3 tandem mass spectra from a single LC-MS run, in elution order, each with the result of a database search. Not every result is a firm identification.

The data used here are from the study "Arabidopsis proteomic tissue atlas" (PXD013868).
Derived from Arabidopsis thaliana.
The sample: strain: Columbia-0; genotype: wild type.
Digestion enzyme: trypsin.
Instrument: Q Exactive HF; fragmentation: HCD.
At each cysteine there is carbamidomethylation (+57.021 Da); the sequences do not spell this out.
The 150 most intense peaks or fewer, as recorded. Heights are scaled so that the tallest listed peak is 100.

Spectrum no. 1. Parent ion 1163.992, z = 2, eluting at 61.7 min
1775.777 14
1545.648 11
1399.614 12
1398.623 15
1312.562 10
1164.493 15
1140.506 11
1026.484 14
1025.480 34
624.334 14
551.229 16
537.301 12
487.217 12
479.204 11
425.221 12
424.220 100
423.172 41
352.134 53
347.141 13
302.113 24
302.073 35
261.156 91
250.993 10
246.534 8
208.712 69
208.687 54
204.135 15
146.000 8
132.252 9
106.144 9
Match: GFM[Oxidation]AQGGDFSNGN[Deamidated]GTGGESIYGGK at M+2 [70%]; else GFM[Oxidation]AQGGDFSN[Deamidated]GNGTGGESIYGGK at M+2 [20%]
Marked peaks (best match):
204.135 → y2
261.156 → y3
347.141 → M[Oxidation]AQ internal
352.134 → b3
423.172 → b4
424.220 → y4
425.221 → y4 M+1
537.301 → y5
551.229 → b5
624.334 → y6
1025.480 → y11
1026.484 → y11 M+1
1140.506 → y12
1398.623 → y15

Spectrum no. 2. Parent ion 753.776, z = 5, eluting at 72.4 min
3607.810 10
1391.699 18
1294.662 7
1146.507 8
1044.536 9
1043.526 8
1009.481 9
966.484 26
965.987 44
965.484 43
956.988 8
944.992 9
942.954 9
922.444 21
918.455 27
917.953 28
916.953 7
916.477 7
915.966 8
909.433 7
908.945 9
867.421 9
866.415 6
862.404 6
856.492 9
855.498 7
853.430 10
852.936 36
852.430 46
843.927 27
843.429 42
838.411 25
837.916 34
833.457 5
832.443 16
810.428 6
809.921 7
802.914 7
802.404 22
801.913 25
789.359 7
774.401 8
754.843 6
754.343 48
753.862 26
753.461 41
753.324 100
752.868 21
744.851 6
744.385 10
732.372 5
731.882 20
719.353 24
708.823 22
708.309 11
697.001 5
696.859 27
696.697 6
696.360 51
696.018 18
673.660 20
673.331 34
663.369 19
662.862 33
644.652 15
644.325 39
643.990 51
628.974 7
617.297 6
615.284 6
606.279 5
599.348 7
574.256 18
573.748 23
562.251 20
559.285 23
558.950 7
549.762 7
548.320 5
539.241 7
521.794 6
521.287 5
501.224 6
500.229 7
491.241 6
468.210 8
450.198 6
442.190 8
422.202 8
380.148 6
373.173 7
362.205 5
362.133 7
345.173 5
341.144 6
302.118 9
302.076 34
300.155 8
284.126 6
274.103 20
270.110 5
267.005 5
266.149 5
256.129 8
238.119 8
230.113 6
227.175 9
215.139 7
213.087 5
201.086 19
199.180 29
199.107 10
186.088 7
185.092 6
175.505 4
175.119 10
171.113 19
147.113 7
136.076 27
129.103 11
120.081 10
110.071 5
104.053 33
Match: RLITDNKAEPSVYDTMPTGPDAPPEHVILDENTK at M+1 [99%]
Marked peaks:
104.053 → Imm-M
110.071 → Imm-H
129.103 → y1-H2O
136.076 → Imm-Y
147.113 → y1
171.113 → PT-CO internal
185.092 → PS internal
199.107 → PT internal
199.180 → LI-CO internal
201.086 → AE internal
213.087 → PD internal
215.139 → IT internal
227.175 → LI internal
238.119 → PTG-H2O internal
256.129 → PTG internal
266.149 → APP internal
270.110 → GPD internal
284.126 → PDA internal
341.144 → GPDA internal
345.173 → y3-NH3
362.133 → YDT-H2O internal
362.205 → y3
380.148 → YDT internal
468.210 → PTGPD internal
491.241 → y4
521.287 → b9²⁺
539.241 → PTGPDA internal
558.950 → y15³⁺
559.285 → y15³⁺ M+1
562.251 → PSVYD internal
599.348 → b5
606.279 → y5
643.990 → y18³⁺
644.325 → y18³⁺ M+1
644.652 → b17³⁺
662.862 → b12²⁺
663.369 → b12²⁺ M+1
696.360 → y12²⁺
696.859 → y12²⁺ M+1
719.353 → y6
731.882 → y13²⁺
744.385 → b13²⁺
801.913 → b14²⁺
832.443 → y7
837.916 → y15²⁺
838.411 → y15²⁺ M+1
843.429 → b15-H2O²⁺
843.927 → b15-H2O²⁺ M+1
852.430 → b15²⁺
852.936 → b15²⁺ M+1
853.430 → b15²⁺ M+2
866.415 → y16²⁺
908.945 → b16-H2O²⁺
909.433 → b16-NH3²⁺
916.953 → y17²⁺
917.953 → b16²⁺
918.455 → b16²⁺ M+1
965.484 → y18²⁺
965.987 → y18²⁺ M+1
966.484 → y18²⁺ M+2
1294.662 → y11
1391.699 → y12
3607.810 → y33

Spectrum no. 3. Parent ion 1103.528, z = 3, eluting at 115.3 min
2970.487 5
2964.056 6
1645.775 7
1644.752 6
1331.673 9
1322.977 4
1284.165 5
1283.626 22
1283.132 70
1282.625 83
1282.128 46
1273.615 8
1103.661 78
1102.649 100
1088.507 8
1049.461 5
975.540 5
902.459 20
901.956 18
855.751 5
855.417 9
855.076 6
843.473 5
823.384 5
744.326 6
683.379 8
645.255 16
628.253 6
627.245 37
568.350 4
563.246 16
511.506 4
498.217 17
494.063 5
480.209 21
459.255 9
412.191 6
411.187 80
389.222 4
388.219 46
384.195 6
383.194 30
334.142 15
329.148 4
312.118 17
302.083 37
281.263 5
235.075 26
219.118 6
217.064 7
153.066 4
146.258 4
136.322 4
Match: QEAVSMVPPLFLDVHPDHFVLDMCAAPGSK at M+1 [75%]; else Q[Deamidated]EAVSMVPPLFLDVHPDHFVLDMCAAPGSK [15%]
Marked peaks (best match):
312.118 → b3-NH3
329.148 → b3
388.219 → y4
389.222 → y4 M+1
411.187 → y8²⁺
459.255 → y5
498.217 → b5-NH3
568.350 → PPLFL internal
683.379 → PPLFLD internal
1049.461 → y10
1273.615 → y23-NH3²⁺
1282.128 → y23²⁺
1282.625 → y23²⁺ M+1
1283.132 → y23²⁺ M+2
1283.626 → y23²⁺ M+3
1331.673 → y24²⁺
1644.752 → y15